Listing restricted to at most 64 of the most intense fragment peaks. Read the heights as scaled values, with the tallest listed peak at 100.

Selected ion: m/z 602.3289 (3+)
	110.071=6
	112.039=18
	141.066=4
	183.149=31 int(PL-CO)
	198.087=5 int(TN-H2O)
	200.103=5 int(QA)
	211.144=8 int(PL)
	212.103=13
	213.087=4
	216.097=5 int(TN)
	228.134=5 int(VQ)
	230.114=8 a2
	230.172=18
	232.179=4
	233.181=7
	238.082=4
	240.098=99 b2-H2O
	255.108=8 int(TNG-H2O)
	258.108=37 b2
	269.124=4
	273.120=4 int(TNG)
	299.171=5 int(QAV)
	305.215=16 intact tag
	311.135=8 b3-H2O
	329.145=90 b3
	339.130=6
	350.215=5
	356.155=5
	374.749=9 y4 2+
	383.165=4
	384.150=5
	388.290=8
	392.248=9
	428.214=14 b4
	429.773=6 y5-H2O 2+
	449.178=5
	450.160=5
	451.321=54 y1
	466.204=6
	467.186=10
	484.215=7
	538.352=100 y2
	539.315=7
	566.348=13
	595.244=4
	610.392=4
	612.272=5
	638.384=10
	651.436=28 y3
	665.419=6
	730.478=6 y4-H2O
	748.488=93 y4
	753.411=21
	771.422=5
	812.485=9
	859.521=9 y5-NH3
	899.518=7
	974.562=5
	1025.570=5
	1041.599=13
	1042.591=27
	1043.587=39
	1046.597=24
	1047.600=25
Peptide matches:
1. [+42.0106]-SQAVQTNGTQPLSK[+304.2071] (prob. 0.99)
Monoisotopic mass: 1803.9651 Da
Matched intensity: 63%
Backbone bonds with an ion: 7 of 13
Taxon: Homo sapiens
Observed mass: 1803.965 Da
Residues the ladder does not order: S1-Q2, Q5-Q10

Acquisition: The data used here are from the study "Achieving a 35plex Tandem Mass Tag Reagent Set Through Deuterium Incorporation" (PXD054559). The sample derives from Homo sapiens. Sample details: material: cells. Protein digestion was performed with trypsin. Peptides were fragmented with HCD.